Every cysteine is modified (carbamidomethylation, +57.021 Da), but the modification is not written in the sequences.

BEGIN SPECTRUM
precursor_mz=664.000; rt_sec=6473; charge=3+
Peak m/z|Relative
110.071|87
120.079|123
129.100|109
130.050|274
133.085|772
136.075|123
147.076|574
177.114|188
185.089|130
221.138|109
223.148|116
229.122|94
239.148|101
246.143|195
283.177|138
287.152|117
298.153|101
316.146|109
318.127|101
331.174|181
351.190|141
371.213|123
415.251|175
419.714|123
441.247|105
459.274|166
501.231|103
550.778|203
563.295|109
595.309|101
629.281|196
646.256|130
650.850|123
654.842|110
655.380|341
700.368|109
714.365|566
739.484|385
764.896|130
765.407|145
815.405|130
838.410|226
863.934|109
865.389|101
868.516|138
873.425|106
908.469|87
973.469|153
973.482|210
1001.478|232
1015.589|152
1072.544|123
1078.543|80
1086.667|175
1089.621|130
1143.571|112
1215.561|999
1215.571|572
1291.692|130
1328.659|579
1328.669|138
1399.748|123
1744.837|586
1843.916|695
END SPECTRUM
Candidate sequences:
1. HGRPFWGYVDLVTTDVQ [0.99]
Elemental formula: C92H132N24O26 | Theoretical neutral mass: 1988.9745 Da | Explained intensity: 47% | Cleavages seen: 12 of 16 | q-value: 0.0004 | Stretches of unproven order: H1-R3, P4-F5, W6-G7
Fragment matches: 147.076 y1, 246.143 y2, 351.190 b3, 595.309 b5, 838.410 b7, 419.714 b7^2+, 1001.478 b8, 501.231 b8^2+, 550.778 b9^2+, 1215.571 b10, 1328.659 b11, 714.365 b12^2+, 764.896 b13^2+, 815.405 b14^2+, 1744.837 b15, 1843.916 b16, 130.050 y1-NH3, 229.122 y2-NH3, 873.425 y8-NH3, 863.934 b15-H2O^2+, 973.482 a8, 110.071 imm(H), 120.079 imm(F), 136.075 imm(Y)

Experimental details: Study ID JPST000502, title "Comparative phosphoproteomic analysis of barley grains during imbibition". The study asks how after-ripening, which reduces grain dormancy, changes phosphosignaling in barley embryos during water imbibition. Freshly harvested and after-ripened half-grains were imbibed for 0, 1, 3 and 10 h, and the phosphoproteomes of the dissected embryos were compared. Conditions of this sample: organism: Hordeum vulgare; strain: Golden Promise; material: embryo; extract: phosphopeptide enrichment (HAMMOC, titania). The peptides come from proteins digested with trypsin. Spectra were acquired on TripleTOF 5600.